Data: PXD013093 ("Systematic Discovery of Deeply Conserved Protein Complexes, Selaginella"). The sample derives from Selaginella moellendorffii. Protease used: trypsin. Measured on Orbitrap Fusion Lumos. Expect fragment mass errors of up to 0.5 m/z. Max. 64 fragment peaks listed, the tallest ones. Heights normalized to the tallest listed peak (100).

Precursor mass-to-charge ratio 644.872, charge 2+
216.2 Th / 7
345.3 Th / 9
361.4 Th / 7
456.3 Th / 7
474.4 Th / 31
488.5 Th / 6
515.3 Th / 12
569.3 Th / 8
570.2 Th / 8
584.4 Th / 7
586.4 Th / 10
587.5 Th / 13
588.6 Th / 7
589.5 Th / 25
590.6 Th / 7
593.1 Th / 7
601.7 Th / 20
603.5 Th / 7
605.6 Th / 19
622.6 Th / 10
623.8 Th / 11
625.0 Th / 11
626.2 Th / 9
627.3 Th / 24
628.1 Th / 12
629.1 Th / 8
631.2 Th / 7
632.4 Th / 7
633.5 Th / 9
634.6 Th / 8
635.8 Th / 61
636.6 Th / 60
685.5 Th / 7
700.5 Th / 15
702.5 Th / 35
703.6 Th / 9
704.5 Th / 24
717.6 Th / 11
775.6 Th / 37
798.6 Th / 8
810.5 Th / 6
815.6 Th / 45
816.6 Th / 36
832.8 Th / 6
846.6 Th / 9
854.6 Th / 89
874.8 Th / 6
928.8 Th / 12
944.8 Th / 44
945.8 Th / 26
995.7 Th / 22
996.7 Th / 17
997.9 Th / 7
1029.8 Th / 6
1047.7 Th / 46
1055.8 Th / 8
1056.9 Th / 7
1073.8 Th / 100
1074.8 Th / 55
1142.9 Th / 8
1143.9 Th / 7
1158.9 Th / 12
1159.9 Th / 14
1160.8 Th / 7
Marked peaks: 361.4 = y3, 589.5 = y5, 702.5 = y6, 815.6 = y7, 944.8 = y8, 1073.8 = y9, 601.7 = y10^2, 216.2 = b2, 345.3 = b3, 587.5 = b5, 700.5 = b6, 928.8 = b8, 1029.8 = b9, 1142.9 = b10, 685.5 = y6-17, 1055.8 = y9-18, 456.3 = b4-18, 569.3 = b5-18, 474.4 = y4 or b4, 635.8 = prec-18^2, 590.6 = y5 iso1, 703.6 = y6 iso1, 945.8 = y8 iso1, 1074.8 = y9 iso1, 1143.9 = b10 iso1
Best candidate: SKEELLDITLK (very strong)
PTMs: none; Molecular formula: C57H101N13O20; Theoretical neutral mass: 1287.7286 Da; Share of listed intensity explained: 48%; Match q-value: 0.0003; Protein match: Protoporphyrinogen oxidase (SELMODRAFT_271323, D8S5L9); Residues: 413-423; Organism: Selaginella moellendorffii; Precursor neutral mass: 1287.729 Da; Order not fixed by the main ion series: D7-I8